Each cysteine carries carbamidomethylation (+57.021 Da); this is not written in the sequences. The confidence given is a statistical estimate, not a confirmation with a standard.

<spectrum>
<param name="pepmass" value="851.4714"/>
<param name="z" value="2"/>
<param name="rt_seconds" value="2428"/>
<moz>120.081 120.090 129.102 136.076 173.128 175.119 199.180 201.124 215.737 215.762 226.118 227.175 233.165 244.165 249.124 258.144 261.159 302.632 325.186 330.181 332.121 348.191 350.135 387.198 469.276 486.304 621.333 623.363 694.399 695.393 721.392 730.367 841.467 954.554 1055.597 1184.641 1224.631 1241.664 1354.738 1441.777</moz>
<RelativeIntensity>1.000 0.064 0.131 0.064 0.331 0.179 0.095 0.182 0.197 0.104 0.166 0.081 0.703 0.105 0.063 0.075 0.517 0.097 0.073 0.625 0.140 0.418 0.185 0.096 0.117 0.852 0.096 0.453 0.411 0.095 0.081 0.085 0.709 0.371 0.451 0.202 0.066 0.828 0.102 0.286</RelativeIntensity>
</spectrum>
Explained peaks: y1 +R = 175.12, y4 +PTI = 486.30, y5 +H = 623.36, y6 +A = 694.40, y7 +F = 841.47, y8 +L = 954.55, y9 +T = 1055.60, y10 +E = 1184.64, y11 +G = 1241.66, y11++ = 621.33, y12 +I = 1354.74, y13 +S = 1441.78, y13++ = 721.39, b2 +FL = 261.16, b3 +S = 348.19, y4-NH3 = 469.28, y11-NH3 = 1224.63, b3-H2O = 330.18, a2 = 233.17, internal-LS-CO = 173.13, internal-LS = 201.12, internal-SIG = 258.14, imm F = 120.08
Hits:
* FLSIGETLFAHPTIR, confident
PTMs: none
Chemical formula: C80H124N20O21
Theoretical neutral mass: 1700.9250 Da
Error: +1.9 ppm
Cleavages seen: 11 of 14
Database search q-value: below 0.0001
From protein: Mitochondrial import receptor subunit tom70 (EmuJ_001104500, A0A068YET1)
Taxon: Echinococcus multilocularis

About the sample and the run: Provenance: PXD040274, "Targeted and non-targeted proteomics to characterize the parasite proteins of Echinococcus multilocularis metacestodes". In terms of species, the sample is from Echinococcus multilocularis. Recorded for this sample: material: metacestode vesicle tissue; method: nanoLC C18, Q Exactive, data-dependent label-free. The digesting enzyme was trypsin. The fragmentation method was HCD.